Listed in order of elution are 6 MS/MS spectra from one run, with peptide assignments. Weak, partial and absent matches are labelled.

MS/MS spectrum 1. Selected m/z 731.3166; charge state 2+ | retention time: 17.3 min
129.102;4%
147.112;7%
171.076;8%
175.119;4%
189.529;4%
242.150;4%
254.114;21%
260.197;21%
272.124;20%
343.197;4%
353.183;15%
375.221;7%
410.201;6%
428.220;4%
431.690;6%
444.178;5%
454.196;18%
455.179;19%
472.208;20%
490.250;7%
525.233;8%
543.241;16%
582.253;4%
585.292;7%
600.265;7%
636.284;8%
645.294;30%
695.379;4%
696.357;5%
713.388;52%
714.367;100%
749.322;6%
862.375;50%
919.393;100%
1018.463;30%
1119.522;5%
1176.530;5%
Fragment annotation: 175.119 -> y1 +R, 636.284 -> y6, 749.322 -> y7 +P[Oxidation], 862.375 -> y8 +P[Oxidation], 431.690 -> y8++, 919.393 -> y9 +G, 1018.463 -> y10 +V, 1119.522 -> y11 +T, 1176.530 -> y12 +G, 645.294 -> y13++ +P[Oxidation], 444.178 -> b5, 543.241 -> b6 +V, 600.265 -> b7 +G, 525.233 -> b6-H2O, 582.253 -> b7-H2O, 171.076 -> int P[Oxidation]G, 254.114 -> int P[Oxidation]GT-H2O, 272.124 -> int P[Oxidation]GT
Top hit: GDP[Oxidation]GTVGP[Oxidation]P[Oxidation]GSMGER
Confidence: 0.70

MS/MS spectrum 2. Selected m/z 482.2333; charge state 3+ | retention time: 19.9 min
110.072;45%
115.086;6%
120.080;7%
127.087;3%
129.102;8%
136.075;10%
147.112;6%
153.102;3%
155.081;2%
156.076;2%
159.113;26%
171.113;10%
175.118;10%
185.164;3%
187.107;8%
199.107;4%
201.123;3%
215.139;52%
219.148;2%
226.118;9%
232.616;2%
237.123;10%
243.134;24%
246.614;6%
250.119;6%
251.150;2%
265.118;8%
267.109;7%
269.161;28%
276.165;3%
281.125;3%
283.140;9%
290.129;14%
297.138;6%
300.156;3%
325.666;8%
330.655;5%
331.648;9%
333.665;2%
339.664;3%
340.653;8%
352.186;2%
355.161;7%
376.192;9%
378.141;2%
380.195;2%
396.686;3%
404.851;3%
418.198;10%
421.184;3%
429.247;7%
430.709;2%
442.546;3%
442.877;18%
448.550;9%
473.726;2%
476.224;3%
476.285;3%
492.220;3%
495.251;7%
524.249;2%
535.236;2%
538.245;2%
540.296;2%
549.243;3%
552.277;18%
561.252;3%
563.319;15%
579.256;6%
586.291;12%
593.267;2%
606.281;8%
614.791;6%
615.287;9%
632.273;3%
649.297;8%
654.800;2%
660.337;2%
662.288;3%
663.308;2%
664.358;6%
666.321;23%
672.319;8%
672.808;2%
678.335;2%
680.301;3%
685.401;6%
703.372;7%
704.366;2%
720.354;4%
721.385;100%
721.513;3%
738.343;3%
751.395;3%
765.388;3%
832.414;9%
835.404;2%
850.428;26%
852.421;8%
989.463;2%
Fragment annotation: 269.161 -> y2 +HL, 495.251 -> y4 +PE, 552.277 -> y5 +G, 666.321 -> y6 +N, 333.665 -> y6++, 765.388 -> y7 +V, 852.421 -> y8 +S, 672.319 -> y12++, 448.550 -> y12+++, 199.107 -> b2 +TP, 593.267 -> b5 +QEH, 297.138 -> b5++, 680.301 -> b6 +S, 340.653 -> b6++, 524.249 -> b10++, 251.150 -> y2-H2O, 380.195 -> y3-H2O, 649.297 -> y6-NH3, 418.198 -> y8-NH3++, 614.791 -> y11-H2O++, 615.287 -> y11-NH3++, 663.308 -> y12-H2O++, 662.288 -> b6-H2O, 331.648 -> b6-H2O++, 171.113 -> a2, 476.224 -> p-H2O+++, 355.161 -> int PQE, 421.184 -> int GPEH, 492.220 -> int PQEH, 579.256 -> int PQEHS, 110.072 -> immonium H
Top hit: TPQEHSVNGPEHL
Confidence: 0.99
PTMs: none | Bonds covered: 9 of 12

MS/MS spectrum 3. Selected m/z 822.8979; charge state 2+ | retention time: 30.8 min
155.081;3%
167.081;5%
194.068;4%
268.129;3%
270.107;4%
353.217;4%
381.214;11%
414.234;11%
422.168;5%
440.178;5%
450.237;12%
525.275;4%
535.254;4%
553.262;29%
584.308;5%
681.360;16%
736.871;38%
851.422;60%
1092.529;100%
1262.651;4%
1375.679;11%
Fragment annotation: 414.234 -> y4, 584.308 -> y6 +P[Oxidation]G, 681.360 -> y7 +P, 851.422 -> y9 +P[Oxidation]G, 1092.529 -> y12 +P[Oxidation]GA, 1262.651 -> y14 +GL, 1375.679 -> y15 +P[Oxidation], 736.871 -> y16++ +P, 270.107 -> b3 +DGP, 440.178 -> b5 +P[Oxidation]G, 553.262 -> b6 +L, 422.168 -> b5-H2O, 535.254 -> b6-H2O, 155.081 -> int GP, 268.129 -> int GPP[Oxidation], 381.214 -> int PP[Oxidation]GL
Top hit: DGPP[Oxidation]GLP[Oxidation]GAP[Oxidation]GPP[Oxidation]GPP[Oxidation]GK
Confidence: 0.70

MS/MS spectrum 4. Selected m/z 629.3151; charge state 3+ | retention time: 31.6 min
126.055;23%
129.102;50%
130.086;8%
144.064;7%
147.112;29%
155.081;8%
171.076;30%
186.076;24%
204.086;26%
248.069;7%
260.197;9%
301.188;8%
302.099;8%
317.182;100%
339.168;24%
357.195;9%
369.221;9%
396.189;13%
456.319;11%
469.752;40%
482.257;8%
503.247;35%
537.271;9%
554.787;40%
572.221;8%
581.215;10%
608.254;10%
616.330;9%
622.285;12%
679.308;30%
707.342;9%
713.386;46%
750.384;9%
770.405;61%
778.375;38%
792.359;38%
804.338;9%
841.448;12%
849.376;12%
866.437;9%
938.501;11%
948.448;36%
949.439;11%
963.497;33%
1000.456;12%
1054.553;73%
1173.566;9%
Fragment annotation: 147.112 -> y1 +K, 317.182 -> y3 +P[Oxidation]G, 503.247 -> y5 +GE, 616.330 -> y6 +L, 713.386 -> y7 +P, 357.195 -> y7++, 770.405 -> y8 +G, 841.448 -> y9 +A, 938.501 -> y10 +P, 469.752 -> y10++, 554.787 -> y12++ +P[Oxidation]G, 537.271 -> b6, 707.342 -> b8 +P[Oxidation]G, 778.375 -> b9 +A, 948.448 -> b11 +P[Oxidation]G, 1173.566 -> b14 +PAG, 130.086 -> y1-NH3, 129.102 -> a2, 750.384 -> a9, 155.081 -> int GP, 171.076 -> int GP[Oxidation], 339.168 -> int PP[Oxidation]GA, 396.189 -> int P[Oxidation]GPAG
Top hit: VGP[Oxidation]P[Oxidation]GPP[Oxidation]GAP[Oxidation]GPAGPLGEP[Oxidation]GK
Confidence: 0.35
Other candidates: VGPP[Oxidation]GP[Oxidation]P[Oxidation]GAP[Oxidation]GPAGPLGEP[Oxidation]GK [0.35]

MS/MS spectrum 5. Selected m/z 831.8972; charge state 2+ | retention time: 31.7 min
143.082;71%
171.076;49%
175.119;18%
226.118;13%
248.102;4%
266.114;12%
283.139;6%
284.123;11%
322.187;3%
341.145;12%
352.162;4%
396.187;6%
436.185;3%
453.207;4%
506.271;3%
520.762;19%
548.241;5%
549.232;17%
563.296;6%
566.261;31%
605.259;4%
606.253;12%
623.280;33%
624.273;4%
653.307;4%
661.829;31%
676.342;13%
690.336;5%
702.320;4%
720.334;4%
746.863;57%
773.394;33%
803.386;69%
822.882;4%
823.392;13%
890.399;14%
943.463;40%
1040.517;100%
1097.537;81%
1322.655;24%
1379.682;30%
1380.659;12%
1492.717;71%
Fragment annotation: 175.119 -> y1 +R, 322.187 -> y2 +F, 506.271 -> y4 +PS, 563.296 -> y5 +G, 676.342 -> y6 +P[Oxidation], 773.394 -> y7 +P, 943.463 -> y9 +P[Oxidation]G, 1040.517 -> y10 +P, 520.762 -> y10++, 1097.537 -> y11 +G, 1322.655 -> y13 +PQ, 661.829 -> y13++, 1379.682 -> y14 +G, 690.336 -> y14++, 1492.717 -> y15 +P[Oxidation], 746.863 -> y15++, 803.386 -> y16++ +P[Oxidation], 171.076 -> b2 +GP[Oxidation], 284.123 -> b3 +P[Oxidation], 341.145 -> b4 +G, 566.261 -> b6 +PQ, 623.280 -> b7 +G, 720.334 -> b8 +P, 890.399 -> b10 +P[Oxidation]G, 266.114 -> b3-H2O, 548.241 -> b6-H2O, 549.232 -> b6-NH3, 606.253 -> b7-NH3, 702.320 -> b8-H2O, 143.082 -> a2, 823.392 -> p-NH3++, 226.118 -> int PQ, 283.139 -> int GPQ, 396.187 -> int P[Oxidation]GPQ, 453.207 -> int P[Oxidation]GPQG
Top hit: GP[Oxidation]P[Oxidation]GPQGPP[Oxidation]GPP[Oxidation]GPSFR
Confidence: 0.75

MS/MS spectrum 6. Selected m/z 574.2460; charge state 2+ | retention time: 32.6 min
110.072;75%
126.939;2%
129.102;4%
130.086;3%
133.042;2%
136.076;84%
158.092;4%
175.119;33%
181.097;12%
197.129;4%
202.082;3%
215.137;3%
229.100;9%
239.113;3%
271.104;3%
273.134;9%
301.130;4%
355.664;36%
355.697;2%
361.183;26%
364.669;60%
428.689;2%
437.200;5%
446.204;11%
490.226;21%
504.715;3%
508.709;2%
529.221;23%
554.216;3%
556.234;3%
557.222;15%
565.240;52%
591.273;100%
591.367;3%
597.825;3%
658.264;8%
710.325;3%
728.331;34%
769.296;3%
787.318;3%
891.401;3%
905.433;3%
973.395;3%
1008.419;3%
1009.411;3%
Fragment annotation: 175.119 -> y1 +R, 361.183 -> y3 +GE, 490.226 -> y4 +E, 591.273 -> y5 +T, 728.331 -> y6 +H, 364.669 -> y6++, 891.401 -> y7 +Y, 446.204 -> y7++, 557.222 -> b4, 658.264 -> b5 +T, 787.318 -> b6 +E, 158.092 -> y1-NH3, 710.325 -> y6-H2O, 355.664 -> y6-H2O++, 437.200 -> y7-H2O++, 769.296 -> b6-H2O, 229.100 -> a2, 529.221 -> a4, 565.240 -> p-H2O++, 239.113 -> int HT, 273.134 -> int YH-CO, 301.130 -> int YH, 110.072 -> immonium H, 136.076 -> immonium Y
Top hit: C[Pyro-carbamidomethyl]LYHTEGER
Confidence: 0.75

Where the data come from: organism=Canis lupus familiaris. Serum-free media cleared by stepwise centrifugation and 0.22 µm filtration; sEVs pelleted by ultracentrifugation (P100); TCA precipitation; DTT/iodoacetic acid; trypsin; SCX and C18 tip cleanup; EASY-nLC 1200 with Q Exactive Plus, data-dependent MS/MS. Sample conditions: strain: MDCK; material: small extracellular vesicles (100,000 g pellet) from conditioned medium; medium: culture medium without fetal bovine serum. Digestion protease: trypsin.